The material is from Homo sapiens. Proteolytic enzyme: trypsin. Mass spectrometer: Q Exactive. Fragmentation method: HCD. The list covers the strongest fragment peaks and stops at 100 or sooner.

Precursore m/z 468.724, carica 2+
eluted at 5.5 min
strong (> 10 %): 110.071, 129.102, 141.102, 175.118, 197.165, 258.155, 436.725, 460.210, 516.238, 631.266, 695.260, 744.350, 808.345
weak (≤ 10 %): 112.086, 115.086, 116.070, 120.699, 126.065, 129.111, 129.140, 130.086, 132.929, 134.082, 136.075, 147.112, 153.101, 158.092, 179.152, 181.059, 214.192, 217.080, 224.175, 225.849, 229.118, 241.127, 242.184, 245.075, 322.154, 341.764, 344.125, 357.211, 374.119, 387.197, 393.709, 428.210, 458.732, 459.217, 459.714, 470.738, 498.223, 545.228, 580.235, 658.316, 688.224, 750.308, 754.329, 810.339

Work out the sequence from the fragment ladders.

A precursor at m/z 468.724 with charge 2+ means a neutral mass of 935.433 Da.

y ladder (C-terminus first), start = water + proton (19.018):
y1 175.118: +156.100 = R
y2 322.154: +147.036 = M(+15.99)
y4 580.235: +258.081 = tentatively E + E
y5 695.260: +115.025 = D
y6 808.345: +113.085 = L/I
The gap from the last y ion to the whole peptide (MH+) is 128.10, which corresponds to K

b ladder, starting at 1.007 for a proton, read from the N-terminus:
b2 242.184: +241.177 = maybe K + L/I; order not shown
b3 357.211: +115.027 = D

Reading, N- to C-terminus: KLD{258.081}M(+15.99)R (unresolved stretches are given as masses). L = Leu or Ile.

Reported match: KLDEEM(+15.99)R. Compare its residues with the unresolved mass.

258.081 Da is EE, whose residues add up to 258.085.
Total: 935.438 Da calculated, 935.433 Da from the precursor.

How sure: confident
Fragment ions: 175.118 (y1+), 322.154 (y2+), 580.235 (y4+), 695.260 (y5+), 808.345 (y6+), 242.184 (b2+), 357.211 (b3+), 158.092 (y1-NH3+), 258.155 (y2-CH4SO+), 387.197 (y3-CH4SO+), 516.238 (y4-CH4SO+), 631.266 (y5-CH4SO+), 744.350 (y6-CH4SO+), 224.175 (b2-H2O+), 214.192 (a2+), 436.725 (precursor-CH4SO++), 459.714 (precursor-H2O++), 460.210 (precursor-NH3++), 374.119 (int. DEE), 112.086 (imm R-NH3), 129.111 (imm R)